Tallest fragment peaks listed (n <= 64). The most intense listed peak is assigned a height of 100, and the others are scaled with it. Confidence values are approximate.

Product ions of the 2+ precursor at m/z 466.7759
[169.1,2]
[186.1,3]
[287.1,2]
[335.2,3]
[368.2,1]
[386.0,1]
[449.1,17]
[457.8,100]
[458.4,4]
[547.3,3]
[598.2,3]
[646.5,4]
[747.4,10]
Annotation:
mz,ion
335.2,y3 +STK
547.3,y5 +VL
646.5,y6 +V
747.4,y7 +T
186.1,b2 +GQ
287.1,b3 +T
598.2,b6 +VVL
169.1,b2-17
368.2,b4-18
457.8,precursor-18^2
Candidate peptides:
- GQTVVLSTK 0.99
Modified residues: none | Calculated monoisotopic mass: 931.5338 Da | Bonds covered: 4 of 8 | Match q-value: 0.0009 | Neutral mass: 931.537 Da | Residues whose order the peaks leave open: G1-Q2, V5-L6, S7-K9

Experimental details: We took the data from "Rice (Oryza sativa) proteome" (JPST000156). Material from Oryza sativa was analysed. Sample details: material: undifferentiated cultured cells; extract: tryptic digest; fraction: SCX fraction 2. Proteins were proteolysed with trypsin. MS used: LTQ Orbitrap. The fragment scans are low resolution (about ±0.5 m/z).